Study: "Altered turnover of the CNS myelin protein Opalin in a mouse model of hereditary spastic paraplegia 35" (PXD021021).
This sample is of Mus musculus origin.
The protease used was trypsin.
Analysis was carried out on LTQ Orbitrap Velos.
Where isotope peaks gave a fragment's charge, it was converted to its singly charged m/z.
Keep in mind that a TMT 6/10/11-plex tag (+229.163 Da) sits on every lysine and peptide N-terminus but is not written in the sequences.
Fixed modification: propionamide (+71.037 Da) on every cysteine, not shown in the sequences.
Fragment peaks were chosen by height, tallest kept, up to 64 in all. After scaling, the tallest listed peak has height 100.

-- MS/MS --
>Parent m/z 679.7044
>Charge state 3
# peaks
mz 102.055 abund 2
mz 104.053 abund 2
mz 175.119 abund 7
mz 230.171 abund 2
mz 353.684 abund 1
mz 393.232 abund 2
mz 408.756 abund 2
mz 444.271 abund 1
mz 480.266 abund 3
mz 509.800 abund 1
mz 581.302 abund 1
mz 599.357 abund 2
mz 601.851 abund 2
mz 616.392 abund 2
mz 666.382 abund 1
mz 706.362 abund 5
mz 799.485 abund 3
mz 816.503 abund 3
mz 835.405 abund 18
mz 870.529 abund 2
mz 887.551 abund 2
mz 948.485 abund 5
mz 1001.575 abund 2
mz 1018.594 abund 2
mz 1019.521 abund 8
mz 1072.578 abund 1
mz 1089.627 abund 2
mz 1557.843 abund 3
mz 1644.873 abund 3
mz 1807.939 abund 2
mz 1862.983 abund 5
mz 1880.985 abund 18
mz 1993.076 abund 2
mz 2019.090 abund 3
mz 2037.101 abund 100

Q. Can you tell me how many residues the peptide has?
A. Residue count: 16.

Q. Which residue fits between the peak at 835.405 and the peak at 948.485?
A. The peaks are 113.080 apart, matching leucine or isoleucine (L/I) with residue mass 113.084.

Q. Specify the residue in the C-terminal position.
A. It is arginine (R).

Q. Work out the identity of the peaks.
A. 2037.101 is parent; 835.405 is b5; 1019.521 is b7; 175.119 is y1; 948.485 is b6; 706.362 is b4; 1862.983 is b15; 799.485 is y7-NH3; 1644.873 is y15; 480.266 is b2; 816.503 is y7; 1557.843 is y14; 393.232 is b1; 104.053 is imm(M); 616.392 is y5; 870.529 is y8-NH3; 230.171 is tag ion; 887.551 is y8; 1089.627 is y10; 599.357 is y5-NH3; 102.055 is imm(E); 1018.594 is y9; 408.756 is y7(2+); 601.851 is y11(2+); 1001.575 is y9-NH3; 444.271 is y8(2+); 1072.578 is y10-NH3; 509.800 is y9(2+); 666.382 is y12(2+)

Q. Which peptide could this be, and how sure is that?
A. YSPEEIAMATVTALRR, probability 0.99

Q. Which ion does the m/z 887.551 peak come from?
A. The peak at m/z 887.551 is assigned to y8, which represents the last 8 residues (ATVTALRR), charge 1+.